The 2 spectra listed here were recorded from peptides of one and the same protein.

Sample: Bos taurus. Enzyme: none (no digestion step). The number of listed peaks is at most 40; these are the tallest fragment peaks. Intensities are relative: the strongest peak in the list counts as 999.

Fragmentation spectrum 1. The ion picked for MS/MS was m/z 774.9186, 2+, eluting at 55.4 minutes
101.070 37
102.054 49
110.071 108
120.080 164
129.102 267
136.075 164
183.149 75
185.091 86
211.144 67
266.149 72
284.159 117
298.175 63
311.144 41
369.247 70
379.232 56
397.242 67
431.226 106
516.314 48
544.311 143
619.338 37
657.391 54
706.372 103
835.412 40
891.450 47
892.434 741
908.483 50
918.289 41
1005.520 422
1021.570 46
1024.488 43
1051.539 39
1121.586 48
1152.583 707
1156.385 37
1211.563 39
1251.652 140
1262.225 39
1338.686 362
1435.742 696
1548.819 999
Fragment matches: 619.34 y6, 706.37 y7, 835.41 y8, 892.43 y9, 1005.52 y10, 1152.58 y11, 1251.65 y12, 1338.69 y13, 1435.74 y14, 211.14 b2, 298.18 b3, 397.24 b4, 544.31 b5, 657.39 b6, 129.10 y1-18, 379.23 b4-18, 183.15 a2, 369.25 a4, 516.31 a5, 1548.82 precursor, 185.09 int PS, 266.15 int PSV-18, 284.16 int PSV, 431.23 int PSVF, 102.05 imm E, 120.08 imm F
Sequences that fit:
- IPSVFIGESSANSLK (confidence 0.99)

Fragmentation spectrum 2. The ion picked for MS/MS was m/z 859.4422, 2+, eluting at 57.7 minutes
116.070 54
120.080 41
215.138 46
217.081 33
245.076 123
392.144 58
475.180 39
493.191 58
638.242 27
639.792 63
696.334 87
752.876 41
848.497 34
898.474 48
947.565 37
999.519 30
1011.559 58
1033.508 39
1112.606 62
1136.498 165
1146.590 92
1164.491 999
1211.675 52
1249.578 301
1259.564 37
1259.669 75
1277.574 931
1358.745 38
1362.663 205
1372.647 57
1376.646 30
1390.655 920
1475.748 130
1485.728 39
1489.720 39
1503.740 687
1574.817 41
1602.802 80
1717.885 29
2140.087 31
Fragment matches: 116.07 y1, 215.14 y2, 245.08 b2, 392.14 b3, 493.19 b4, 1164.49 b10, 1277.57 b11, 1390.66 b12, 1503.74 b13, 1602.80 b14, 475.18 b4-18, 638.24 b5-18, 1259.56 b11-18, 1372.65 b12-18, 1485.73 b13-18, 217.08 a2, 1136.50 a10, 1249.58 a11, 1362.66 a12, 1475.75 a13, 1574.82 a14, 120.08 imm F
Sequences that fit:
- DEFTYEKGGHIILVP (confidence 0.99)

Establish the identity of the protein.
E3 ubiquitin-protein ligase RNF13 (RNF13, Q0VD51).

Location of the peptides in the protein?
IPSVFIGESSANSLK (145-159), DEFTYEKGGHIILVP (160-174).

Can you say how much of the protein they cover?
The coverage comes to 30 of 380 residues, or 8%.